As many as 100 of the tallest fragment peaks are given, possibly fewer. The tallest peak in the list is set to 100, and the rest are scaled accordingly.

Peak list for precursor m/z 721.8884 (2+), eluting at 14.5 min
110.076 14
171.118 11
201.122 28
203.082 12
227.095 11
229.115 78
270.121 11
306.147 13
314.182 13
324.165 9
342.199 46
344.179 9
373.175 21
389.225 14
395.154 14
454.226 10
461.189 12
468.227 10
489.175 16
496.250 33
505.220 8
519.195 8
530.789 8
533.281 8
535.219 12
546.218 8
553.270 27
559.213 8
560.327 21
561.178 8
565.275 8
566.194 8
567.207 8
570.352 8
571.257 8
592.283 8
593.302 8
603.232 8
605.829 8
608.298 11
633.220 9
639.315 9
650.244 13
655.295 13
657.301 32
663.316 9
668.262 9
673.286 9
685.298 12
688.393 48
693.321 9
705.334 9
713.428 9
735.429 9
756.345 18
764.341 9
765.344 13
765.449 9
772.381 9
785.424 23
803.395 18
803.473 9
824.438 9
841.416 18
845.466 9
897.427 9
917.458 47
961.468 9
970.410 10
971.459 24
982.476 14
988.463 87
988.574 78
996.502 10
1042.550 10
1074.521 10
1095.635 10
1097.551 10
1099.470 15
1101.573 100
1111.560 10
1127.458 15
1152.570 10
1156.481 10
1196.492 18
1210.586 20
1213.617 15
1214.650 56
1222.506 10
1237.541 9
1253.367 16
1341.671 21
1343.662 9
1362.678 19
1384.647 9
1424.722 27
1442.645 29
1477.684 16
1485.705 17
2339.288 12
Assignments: 560.33: y5, 688.39: y6, 803.40: y7, 917.46: y8, 988.46: y9, 1101.57: y10, 1214.65: y11, 1343.66: y12, 229.12: b2, 342.20: b3, 1210.59: b11, 605.83: b11²⁺, 971.46: y9-NH3, 201.12: a2
Candidates:
- VEIIANDQGNRIT - confident
PTMs: none
Formula: C60H103N19O22
Precursor error: +6.7 ppm
Intensity explained: 34%
Bonds covered: 9 of 12
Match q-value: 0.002
Protein match: Endoplasmic reticulum chaperone BiP (HSPA5, P11021)
Residues: 50-62
Observed mass: 1441.762 Da

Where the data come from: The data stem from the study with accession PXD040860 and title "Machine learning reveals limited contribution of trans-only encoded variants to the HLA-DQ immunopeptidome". The sample was obtained from Homo sapiens. Sample details: run type: fraction series; strain: IHW09063; material: HLA-homozygous B lymphoblastoid cells; medium: RPMI with 15% fetal bovine serum and sodium pyruvate; extract: HLA-DQ-bound peptides (SPVL3 antibody affinity eluate); fraction: RP-HPLC fraction 18. Measurement was carried out with no protease digestion. The mass spectrometer was TripleTOF 5600.